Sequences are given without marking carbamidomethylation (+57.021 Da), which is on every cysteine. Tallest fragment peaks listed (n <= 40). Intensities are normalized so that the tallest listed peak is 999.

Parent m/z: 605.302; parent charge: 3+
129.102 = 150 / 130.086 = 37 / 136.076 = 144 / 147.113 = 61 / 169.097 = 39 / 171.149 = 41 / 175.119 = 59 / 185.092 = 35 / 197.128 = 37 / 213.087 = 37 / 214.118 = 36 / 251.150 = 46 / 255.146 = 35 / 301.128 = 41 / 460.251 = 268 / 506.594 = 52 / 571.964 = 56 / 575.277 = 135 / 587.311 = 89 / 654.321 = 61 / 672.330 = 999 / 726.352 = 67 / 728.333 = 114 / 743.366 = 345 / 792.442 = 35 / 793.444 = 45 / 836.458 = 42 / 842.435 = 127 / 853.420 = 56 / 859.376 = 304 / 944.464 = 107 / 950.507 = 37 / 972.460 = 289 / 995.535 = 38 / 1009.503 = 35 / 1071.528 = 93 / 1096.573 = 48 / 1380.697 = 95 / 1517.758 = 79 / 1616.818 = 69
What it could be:
1. YAAEHGVMIVAPDTSPR, probability 99%
Modifications: none | Elemental formula: C79H124N22O25S | Monoisotopic mass: 1812.8829 Da | Bond coverage: 8 of 16 | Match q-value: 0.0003 | From protein: S-formylglutathione hydrolase (NEMVEDRAFT_v1g243067, A7S5U3) | Protein positions: 70-86 | Taxon: Nematostella vectensis | Precursor neutral mass: 1812.884 Da | Order taken from the database: Y1-V7, T14-P16
Peak assignments:
136.076  Imm-Y
169.097  int. AP
175.119  y1
185.092  int. SP
213.087  int. PD
255.146  y2-17
460.251  y4
575.277  y5
654.321  y6-18
672.330  y6
728.333  b7
743.366  y7
842.435  y8
859.376  b8
944.464  a9
972.460  b9
1071.528  b10

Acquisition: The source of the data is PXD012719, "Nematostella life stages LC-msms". Sampled organism(s): Nematostella vectensis. Digestion of the proteins employed trypsin. Instrument of acquisition: Q Exactive. Fragment m/z values are singly charged equivalents where a charge could be assigned, and as recorded otherwise.